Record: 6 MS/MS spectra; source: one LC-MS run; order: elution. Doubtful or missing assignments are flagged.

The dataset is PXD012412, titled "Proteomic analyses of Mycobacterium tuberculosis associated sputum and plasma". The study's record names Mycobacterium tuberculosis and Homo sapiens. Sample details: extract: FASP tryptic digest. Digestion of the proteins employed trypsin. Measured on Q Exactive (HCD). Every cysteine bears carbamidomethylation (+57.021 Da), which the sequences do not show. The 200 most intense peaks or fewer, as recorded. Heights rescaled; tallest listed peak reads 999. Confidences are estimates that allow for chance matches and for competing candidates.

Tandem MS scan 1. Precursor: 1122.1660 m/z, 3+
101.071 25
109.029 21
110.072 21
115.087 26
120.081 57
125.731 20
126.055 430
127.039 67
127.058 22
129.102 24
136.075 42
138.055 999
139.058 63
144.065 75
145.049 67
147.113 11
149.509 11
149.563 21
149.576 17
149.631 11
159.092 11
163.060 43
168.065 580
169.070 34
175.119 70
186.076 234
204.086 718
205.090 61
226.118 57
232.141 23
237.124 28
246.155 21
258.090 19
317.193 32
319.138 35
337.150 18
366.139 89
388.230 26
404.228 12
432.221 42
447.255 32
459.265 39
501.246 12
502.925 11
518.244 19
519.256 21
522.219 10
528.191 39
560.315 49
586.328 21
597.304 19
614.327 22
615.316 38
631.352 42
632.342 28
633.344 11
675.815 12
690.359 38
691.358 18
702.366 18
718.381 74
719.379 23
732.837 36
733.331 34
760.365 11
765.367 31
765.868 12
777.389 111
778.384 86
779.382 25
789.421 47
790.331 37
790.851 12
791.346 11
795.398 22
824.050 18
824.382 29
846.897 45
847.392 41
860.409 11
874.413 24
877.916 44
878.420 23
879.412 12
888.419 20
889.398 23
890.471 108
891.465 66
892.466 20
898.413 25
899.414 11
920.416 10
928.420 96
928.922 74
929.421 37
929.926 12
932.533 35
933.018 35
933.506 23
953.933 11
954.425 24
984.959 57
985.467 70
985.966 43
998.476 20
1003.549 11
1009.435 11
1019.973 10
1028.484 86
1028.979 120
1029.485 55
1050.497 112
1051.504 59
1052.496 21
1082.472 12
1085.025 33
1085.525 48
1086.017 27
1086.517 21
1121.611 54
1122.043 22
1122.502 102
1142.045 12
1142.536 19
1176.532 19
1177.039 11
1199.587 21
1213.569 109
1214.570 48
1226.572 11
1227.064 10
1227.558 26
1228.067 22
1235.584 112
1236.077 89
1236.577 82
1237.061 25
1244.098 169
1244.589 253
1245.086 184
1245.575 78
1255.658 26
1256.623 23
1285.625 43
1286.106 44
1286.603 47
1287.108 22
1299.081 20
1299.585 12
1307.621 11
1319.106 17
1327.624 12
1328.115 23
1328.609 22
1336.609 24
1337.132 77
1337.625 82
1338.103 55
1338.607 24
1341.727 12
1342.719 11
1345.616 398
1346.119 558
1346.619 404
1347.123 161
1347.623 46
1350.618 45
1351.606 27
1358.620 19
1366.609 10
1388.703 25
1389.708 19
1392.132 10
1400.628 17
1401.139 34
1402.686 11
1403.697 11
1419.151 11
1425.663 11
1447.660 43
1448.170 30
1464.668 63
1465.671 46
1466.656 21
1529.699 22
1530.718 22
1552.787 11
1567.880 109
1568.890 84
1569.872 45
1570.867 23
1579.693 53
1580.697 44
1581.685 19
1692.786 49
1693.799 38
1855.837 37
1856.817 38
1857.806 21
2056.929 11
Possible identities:
1) FGNLSLYLDNHYCTASATAAAAR with an N-glycan of about 876 Da, composition not settled, taking the precursor as the M+1 isotope peak [0.90]
Observed mass: 3363.476 Da
Peak annotations:
| m/z | ion |
|---|---|
| 110.072 | Imm-H |
| 120.081 | Imm-F |
| 136.075 | Imm-Y |
| 138.055 | HexNAc fragment oxonium |
| 139.058 | HexNAc fragment oxonium iso1 |
| 144.065 | HexNAc fragment oxonium |
| 168.065 | HexNAc-2H2O oxonium |
| 169.070 | HexNAc-2H2O oxonium iso1 |
| 175.119 | y1 |
| 186.076 | HexNAc-H2O oxonium |
| 204.086 | HexNAc oxonium |
| 205.090 | HexNAc oxonium iso1 |
| 246.155 | y2 |
| 317.193 | y3 |
| 319.138 | b3 |
| 366.139 | HexHexNAc oxonium |
| 388.230 | y4 |
| 404.228 | a4 |
| 432.221 | b4 |
| 459.265 | y5 |
| 519.256 | b5 |
| 528.191 | Hex2HexNAc oxonium |
| 560.315 | y6 |
| 614.327 | b6-H2O |
| 615.316 | b6-NH3 |
| 631.352 | y7 |
| 632.342 | b6 |
| 633.344 | b6 iso1 |
| 718.381 | y8 |
| 719.379 | y8 iso1 |
| 732.837 | y14^2 |
| 777.389 | b7-H2O |
| 789.421 | y9 |
| 795.398 | b7 |
| 846.897 | y16^2 |
| 847.392 | y16^2 iso1 |
| 890.471 | y10 |
| 928.420 | y17^2 |
| 928.922 | y17^2 iso1 |
| 929.421 | y17^2 iso2 |
| 929.926 | y17^2 iso3 |
| 984.959 | y18^2 |
| 985.467 | y18^2 iso1 |
| 985.966 | y18^2 iso2 |
| 1028.484 | y19^2 |
| 1028.979 | y19^2 iso1 |
| 1029.485 | y19^2 iso2 |
| 1050.497 | y11 |
| 1051.504 | y11 iso1 |
| 1085.025 | y20^2 |
| 1085.525 | y20^2 iso1 |
| 1086.017 | y20^2 iso2 |
| 1086.517 | y20^2 iso3 |
| 1213.569 | y12 |
| 1214.570 | y12 iso1 |
| 1244.098 | Y0^2 |
| 1244.589 | Y0^2 iso1 |
| 1245.086 | Y0^2 iso2 |
| 1256.623 | b11-H2O |
| 1345.616 | Y1^2 |
| 1346.119 | Y1^2 iso1 |
| 1346.619 | Y1^2 iso2 |
| 1347.123 | Y1^2 iso3 |
| 1350.618 | y13 |
| 1447.660 | y14-NH3 |
| 1464.668 | y14 |
| 1465.671 | y14 iso1 |
| 1579.693 | y15 |
| 1580.697 | y15 iso1 |
| 1692.786 | y16 |
| 1693.799 | y16 iso1 |
| 1855.837 | y17 |
| 1856.817 | b16 |
| 1857.806 | b16 iso1 |

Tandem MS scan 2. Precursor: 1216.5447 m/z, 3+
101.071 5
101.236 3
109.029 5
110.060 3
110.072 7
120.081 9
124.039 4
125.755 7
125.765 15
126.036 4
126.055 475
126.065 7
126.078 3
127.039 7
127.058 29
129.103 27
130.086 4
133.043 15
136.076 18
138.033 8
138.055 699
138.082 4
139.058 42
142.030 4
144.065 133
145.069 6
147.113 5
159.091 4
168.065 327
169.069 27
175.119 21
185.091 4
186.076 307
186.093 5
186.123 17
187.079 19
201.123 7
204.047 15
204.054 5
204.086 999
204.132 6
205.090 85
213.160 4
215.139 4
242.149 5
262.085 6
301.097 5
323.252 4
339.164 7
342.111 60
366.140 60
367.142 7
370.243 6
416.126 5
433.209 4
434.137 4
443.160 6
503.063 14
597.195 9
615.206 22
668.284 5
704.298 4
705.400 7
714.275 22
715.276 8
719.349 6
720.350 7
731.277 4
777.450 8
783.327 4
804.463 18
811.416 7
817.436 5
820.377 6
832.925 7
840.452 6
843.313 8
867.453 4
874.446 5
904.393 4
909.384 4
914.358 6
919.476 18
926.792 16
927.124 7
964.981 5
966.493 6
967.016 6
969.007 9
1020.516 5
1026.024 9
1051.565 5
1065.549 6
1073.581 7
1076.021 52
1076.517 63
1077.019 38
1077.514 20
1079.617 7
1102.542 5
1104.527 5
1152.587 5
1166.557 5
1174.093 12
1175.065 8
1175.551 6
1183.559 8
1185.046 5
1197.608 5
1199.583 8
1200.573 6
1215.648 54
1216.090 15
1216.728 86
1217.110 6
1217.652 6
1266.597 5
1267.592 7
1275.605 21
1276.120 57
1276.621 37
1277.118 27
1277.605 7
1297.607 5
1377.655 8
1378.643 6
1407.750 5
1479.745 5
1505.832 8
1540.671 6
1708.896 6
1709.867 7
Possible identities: no confident match
Observed mass: 3646.612 Da

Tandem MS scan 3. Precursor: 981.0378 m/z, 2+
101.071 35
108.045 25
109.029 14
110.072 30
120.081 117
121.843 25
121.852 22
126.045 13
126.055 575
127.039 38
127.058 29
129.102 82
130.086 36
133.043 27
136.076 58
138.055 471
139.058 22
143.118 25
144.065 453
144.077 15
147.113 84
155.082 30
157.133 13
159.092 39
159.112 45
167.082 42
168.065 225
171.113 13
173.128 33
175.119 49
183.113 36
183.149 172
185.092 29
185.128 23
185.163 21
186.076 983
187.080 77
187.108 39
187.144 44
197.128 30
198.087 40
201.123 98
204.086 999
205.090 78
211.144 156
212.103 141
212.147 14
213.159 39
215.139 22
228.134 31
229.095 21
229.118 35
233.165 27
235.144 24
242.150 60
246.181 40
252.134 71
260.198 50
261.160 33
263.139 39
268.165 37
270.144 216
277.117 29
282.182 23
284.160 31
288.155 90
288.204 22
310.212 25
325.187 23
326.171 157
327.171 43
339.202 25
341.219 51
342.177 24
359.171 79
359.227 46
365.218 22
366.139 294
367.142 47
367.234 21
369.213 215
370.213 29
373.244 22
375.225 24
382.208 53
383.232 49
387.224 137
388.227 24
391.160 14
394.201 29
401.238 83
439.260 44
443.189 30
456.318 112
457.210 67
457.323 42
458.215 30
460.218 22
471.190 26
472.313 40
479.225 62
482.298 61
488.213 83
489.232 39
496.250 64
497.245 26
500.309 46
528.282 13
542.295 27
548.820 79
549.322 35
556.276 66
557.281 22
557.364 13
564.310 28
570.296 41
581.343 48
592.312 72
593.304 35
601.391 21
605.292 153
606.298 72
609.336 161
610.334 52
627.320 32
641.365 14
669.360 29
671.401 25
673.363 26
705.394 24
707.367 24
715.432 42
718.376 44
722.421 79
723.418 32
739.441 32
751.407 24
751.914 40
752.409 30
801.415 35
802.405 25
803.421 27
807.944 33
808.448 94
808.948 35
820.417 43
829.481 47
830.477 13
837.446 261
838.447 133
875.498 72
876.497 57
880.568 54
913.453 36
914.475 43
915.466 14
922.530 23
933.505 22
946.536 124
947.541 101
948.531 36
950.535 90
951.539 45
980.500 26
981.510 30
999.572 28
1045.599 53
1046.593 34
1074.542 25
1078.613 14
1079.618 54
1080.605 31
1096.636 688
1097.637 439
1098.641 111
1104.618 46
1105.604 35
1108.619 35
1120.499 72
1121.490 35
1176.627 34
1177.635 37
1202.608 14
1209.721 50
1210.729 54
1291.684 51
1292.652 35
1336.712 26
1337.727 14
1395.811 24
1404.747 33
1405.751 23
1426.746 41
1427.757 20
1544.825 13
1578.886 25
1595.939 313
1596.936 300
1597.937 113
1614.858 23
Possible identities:
1) VTSVIPGLNNIIDIK with O-linked sugar of composition HexNAc1Hex1 (+365.132 Da); the site is not settled [0.90]
Observed mass: 1960.061 Da
Peak annotations:
| m/z | ion |
|---|---|
| 129.102 | y1-H2O |
| 130.086 | y1-NH3 |
| 138.055 | HexNAc fragment oxonium |
| 139.058 | HexNAc fragment oxonium iso1 |
| 143.118 | internal GL-CO |
| 144.065 | HexNAc fragment oxonium |
| 147.113 | y1 |
| 155.082 | internal PG |
| 159.112 | internal SV-CO |
| 168.065 | HexNAc-2H2O oxonium |
| 171.113 | internal GL |
| 173.128 | a2 |
| 183.113 | b2-H2O |
| 183.149 | internal IP-CO |
| 185.163 | internal VI-CO |
| 186.076 | HexNAc-H2O oxonium |
| 187.080 | HexNAc-H2O oxonium iso1 |
| 187.108 | internal SV |
| 201.123 | b2 |
| 204.086 | HexNAc oxonium |
| 205.090 | HexNAc oxonium iso1 |
| 211.144 | internal IP |
| 212.147 | internal IP iso1 |
| 213.159 | internal VI |
| 228.134 | internal LN |
| 229.095 | internal NN |
| 229.118 | internal ID |
| 260.198 | y2 |
| 268.165 | internal IPG |
| 270.144 | b3-H2O |
| 288.155 | b3 |
| 310.212 | internal VIP |
| 341.219 | internal NII |
| 342.177 | internal LNN |
| 359.227 | a4 |
| 366.139 | HexHexNAc oxonium |
| 367.142 | HexHexNAc oxonium iso1 |
| 367.234 | internal VIPG |
| 369.213 | b4-H2O |
| 370.213 | b4-H2O iso1 |
| 382.208 | internal PGLN |
| 387.224 | b4 |
| 388.227 | b4 iso1 |
| 401.238 | internal TSVI |
| 472.313 | a5 |
| 482.298 | b5-H2O |
| 496.250 | internal PGLNN |
| 500.309 | b5 |
| 548.820 | y10^2 |
| 549.322 | y10^2 iso1 |
| 609.336 | internal PGLNNI |
| 610.334 | internal PGLNNI iso1 |
| 715.432 | y6 |
| 829.481 | y7 |
| 1079.618 | y10-NH3 |
| 1096.636 | y10 |
| 1097.637 | y10 iso1 |
| 1098.641 | y10 iso2 |
| 1209.721 | y11 |
| 1210.729 | y11 iso1 |
| 1595.939 | Y0 |
| 1596.936 | Y0 iso1 |
| 1597.937 | Y0 iso2 |

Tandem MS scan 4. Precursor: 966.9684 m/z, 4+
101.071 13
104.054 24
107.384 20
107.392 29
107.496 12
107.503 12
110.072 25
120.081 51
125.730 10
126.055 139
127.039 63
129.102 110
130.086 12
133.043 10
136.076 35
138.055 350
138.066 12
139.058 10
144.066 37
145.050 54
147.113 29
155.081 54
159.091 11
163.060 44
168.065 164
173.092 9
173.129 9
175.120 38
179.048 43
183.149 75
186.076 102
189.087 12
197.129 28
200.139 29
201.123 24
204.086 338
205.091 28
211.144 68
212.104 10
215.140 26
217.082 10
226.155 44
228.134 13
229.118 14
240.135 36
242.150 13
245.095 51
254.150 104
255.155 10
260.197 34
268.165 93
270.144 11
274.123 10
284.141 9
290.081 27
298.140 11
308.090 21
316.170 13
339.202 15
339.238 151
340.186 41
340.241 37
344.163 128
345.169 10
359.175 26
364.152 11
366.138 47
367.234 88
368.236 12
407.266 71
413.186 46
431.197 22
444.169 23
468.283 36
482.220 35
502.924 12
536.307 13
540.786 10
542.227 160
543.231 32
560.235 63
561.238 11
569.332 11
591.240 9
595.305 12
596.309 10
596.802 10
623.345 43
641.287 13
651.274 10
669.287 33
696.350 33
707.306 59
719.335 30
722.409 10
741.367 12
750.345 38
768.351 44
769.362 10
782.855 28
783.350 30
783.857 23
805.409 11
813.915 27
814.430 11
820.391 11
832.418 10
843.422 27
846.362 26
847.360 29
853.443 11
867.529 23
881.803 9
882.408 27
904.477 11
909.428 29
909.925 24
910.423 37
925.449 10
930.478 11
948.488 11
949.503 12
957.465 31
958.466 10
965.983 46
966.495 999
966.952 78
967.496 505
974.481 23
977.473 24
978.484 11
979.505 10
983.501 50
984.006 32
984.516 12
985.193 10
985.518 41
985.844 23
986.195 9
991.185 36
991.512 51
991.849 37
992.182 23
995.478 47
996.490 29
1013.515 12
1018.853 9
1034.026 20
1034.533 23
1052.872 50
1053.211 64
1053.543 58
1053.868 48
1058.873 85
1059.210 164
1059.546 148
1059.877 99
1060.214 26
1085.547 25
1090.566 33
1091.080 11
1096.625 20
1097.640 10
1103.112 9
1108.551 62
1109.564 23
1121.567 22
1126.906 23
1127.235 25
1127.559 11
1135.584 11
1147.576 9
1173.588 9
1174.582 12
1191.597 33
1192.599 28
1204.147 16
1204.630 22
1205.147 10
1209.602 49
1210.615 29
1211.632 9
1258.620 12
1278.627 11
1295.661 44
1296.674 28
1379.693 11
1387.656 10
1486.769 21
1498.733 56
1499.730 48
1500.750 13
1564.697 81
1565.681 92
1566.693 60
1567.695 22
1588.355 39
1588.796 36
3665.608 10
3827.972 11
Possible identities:
1) ESVTDHVNLITPLEKPLQN[Glycan:HexNAc2Hex3]FTLCFR with an M+1 precursor [0.90]
Mods: an N-glycan of composition HexNAc2Hex3 on N19; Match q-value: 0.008; From protein: Serum amyloid P-component (APCS, P02743); Observed mass: 3863.844 Da (M+1 peak); Order taken from the database: E1-H6, P12-K15, P16-Q18, T21-L22, C23-F24
Peak annotations:
| m/z | ion |
|---|---|
| 101.071 | Imm-Q |
| 110.072 | Imm-H |
| 120.081 | Imm-F |
| 133.043 | Imm-C(cam) |
| 138.055 | HexNAc fragment oxonium |
| 139.058 | HexNAc fragment oxonium iso1 |
| 144.066 | HexNAc fragment oxonium |
| 168.065 | HexNAc-2H2O oxonium |
| 175.120 | y1 |
| 186.076 | HexNAc-H2O oxonium |
| 204.086 | HexNAc oxonium |
| 205.091 | HexNAc oxonium iso1 |
| 339.202 | internal PLQ |
| 339.238 | internal KPL |
| 340.186 | internal PLE |
| 340.241 | internal KPL iso1 |
| 366.138 | HexHexNAc oxonium |
| 468.283 | internal PLEK |
| 482.220 | y3 |
| 641.287 | a6 |
| 669.287 | b6 |
| 696.350 | y5 |
| 750.345 | b7-H2O |
| 768.351 | b7 |
| 769.362 | b7 iso1 |
| 843.422 | y6 |
| 882.408 | b8 |
| 957.465 | y7 |
| 958.466 | y7 iso1 |
| 977.473 | b9-H2O |
| 978.484 | b9-H2O iso1 |
| 991.185 | Y0^3 |
| 991.512 | Y0^3 iso1 |
| 991.849 | Y0^3 iso2 |
| 992.182 | Y0^3 iso3 |
| 995.478 | b9 |
| 996.490 | b9 iso1 |
| 1058.873 | Y1^3 |
| 1059.210 | Y1^3 iso1 |
| 1059.546 | Y1^3 iso2 |
| 1059.877 | Y1^3 iso3 |
| 1090.566 | b10-H2O |
| 1108.551 | b10 |
| 1109.564 | b10 iso1 |
| 1191.597 | b11-H2O |
| 1192.599 | b11-H2O iso1 |
| 1209.602 | b11 |
| 1210.615 | b11 iso1 |
| 1295.661 | y10 |
| 1296.674 | y10 iso1 |

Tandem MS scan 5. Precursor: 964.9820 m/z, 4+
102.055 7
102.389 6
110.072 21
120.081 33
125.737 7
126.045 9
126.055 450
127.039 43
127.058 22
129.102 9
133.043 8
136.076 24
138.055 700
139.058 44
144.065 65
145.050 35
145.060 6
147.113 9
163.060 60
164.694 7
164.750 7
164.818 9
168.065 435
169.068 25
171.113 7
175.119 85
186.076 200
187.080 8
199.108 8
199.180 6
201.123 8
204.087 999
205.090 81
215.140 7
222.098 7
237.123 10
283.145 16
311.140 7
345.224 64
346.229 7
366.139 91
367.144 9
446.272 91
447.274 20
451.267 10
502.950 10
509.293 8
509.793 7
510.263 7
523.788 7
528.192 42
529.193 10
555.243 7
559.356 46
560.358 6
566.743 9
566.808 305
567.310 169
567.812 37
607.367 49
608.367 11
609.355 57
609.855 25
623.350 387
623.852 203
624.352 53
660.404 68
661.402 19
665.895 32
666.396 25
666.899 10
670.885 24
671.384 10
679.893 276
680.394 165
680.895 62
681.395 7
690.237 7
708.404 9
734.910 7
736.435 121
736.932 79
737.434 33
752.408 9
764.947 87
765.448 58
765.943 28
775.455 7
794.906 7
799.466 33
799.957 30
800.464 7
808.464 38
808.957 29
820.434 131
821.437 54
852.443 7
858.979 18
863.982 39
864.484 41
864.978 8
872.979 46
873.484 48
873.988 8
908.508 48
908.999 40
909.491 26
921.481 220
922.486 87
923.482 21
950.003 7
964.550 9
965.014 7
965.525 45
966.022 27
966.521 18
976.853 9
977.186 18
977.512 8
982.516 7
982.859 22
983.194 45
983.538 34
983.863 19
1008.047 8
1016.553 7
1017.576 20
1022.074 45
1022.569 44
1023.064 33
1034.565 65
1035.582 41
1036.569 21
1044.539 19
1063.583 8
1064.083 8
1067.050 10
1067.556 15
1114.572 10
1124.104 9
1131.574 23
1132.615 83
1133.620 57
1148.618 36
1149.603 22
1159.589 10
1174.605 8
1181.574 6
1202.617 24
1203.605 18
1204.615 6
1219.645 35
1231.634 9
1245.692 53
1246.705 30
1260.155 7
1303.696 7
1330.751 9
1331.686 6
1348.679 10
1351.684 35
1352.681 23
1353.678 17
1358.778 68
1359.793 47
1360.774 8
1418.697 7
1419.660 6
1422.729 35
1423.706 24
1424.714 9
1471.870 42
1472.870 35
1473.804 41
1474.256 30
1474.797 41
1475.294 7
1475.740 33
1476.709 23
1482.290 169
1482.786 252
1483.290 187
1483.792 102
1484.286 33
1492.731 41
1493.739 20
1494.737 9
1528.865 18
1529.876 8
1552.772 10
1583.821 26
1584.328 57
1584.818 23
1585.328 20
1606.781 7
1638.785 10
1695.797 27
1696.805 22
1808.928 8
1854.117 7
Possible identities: no reliable match
Observed mass: 3855.899 Da

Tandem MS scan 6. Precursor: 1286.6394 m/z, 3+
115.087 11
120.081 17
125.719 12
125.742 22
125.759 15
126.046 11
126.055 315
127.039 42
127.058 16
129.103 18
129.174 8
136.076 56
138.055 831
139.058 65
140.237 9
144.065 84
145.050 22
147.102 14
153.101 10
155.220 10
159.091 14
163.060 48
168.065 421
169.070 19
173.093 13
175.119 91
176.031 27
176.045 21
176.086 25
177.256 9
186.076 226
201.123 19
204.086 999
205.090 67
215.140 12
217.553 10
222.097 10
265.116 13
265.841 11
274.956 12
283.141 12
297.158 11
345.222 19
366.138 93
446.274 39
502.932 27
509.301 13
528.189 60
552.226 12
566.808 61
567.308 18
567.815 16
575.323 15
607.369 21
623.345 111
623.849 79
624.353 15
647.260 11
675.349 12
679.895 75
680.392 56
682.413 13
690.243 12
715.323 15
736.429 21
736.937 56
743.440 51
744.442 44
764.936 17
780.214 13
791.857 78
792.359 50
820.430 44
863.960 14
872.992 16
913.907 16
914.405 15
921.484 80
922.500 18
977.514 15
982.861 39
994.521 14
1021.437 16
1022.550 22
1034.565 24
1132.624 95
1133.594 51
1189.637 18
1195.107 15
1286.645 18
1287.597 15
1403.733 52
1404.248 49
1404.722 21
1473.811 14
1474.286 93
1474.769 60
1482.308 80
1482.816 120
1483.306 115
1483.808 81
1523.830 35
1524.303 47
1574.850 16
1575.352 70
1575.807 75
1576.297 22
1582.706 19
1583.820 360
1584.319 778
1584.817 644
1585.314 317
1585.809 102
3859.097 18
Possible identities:
1) LSLHRPALEDLLLGSEAN[Glycan:HexNAc2Hex3]LTCTLTGLR with an M+2 precursor [0.90]
Mods: an N-glycan of composition HexNAc2Hex3 on N18; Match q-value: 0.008; Observed mass: 3856.896 Da (M+2 peak); Order taken from the database: L1-S2, L3-R5, P6-E9, S15-E16, A17-N18, C21-L23, G25-L26
Peak annotations:
| m/z | ion |
|---|---|
| 138.055 | HexNAc fragment oxonium |
| 139.058 | HexNAc fragment oxonium iso1 |
| 144.065 | HexNAc fragment oxonium |
| 168.065 | HexNAc-2H2O oxonium |
| 169.070 | HexNAc-2H2O oxonium iso1 |
| 175.119 | y1 |
| 186.076 | HexNAc-H2O oxonium |
| 201.123 | b2 |
| 204.086 | HexNAc oxonium |
| 205.090 | HexNAc oxonium iso1 |
| 215.140 | internal LT |
| 345.222 | y3 |
| 366.138 | HexHexNAc oxonium |
| 446.274 | y4 |
| 509.301 | b9^2 |
| 528.189 | Hex2HexNAc oxonium |
| 566.808 | b10^2 |
| 567.308 | b10^2 iso1 |
| 607.369 | b5 |
| 623.345 | b11^2 |
| 623.849 | b11^2 iso1 |
| 624.353 | b11^2 iso2 |
| 679.895 | b12^2 |
| 680.392 | b12^2 iso1 |
| 736.429 | b13^2 |
| 736.937 | b13^2 iso1 |
| 764.936 | b14^2 |
| 820.430 | y7 |
| 872.992 | b16^2 |
| 921.484 | y8 |
| 1034.565 | y9 |
| 1132.624 | b10 |
| 1482.308 | Y0^2 |
| 1482.816 | Y0^2 iso1 |
| 1483.306 | Y0^2 iso2 |
| 1483.808 | Y0^2 iso3 |
| 1583.820 | Y1^2 |
| 1584.319 | Y1^2 iso1 |
| 1584.817 | Y1^2 iso2 |
| 1585.314 | Y1^2 iso3 |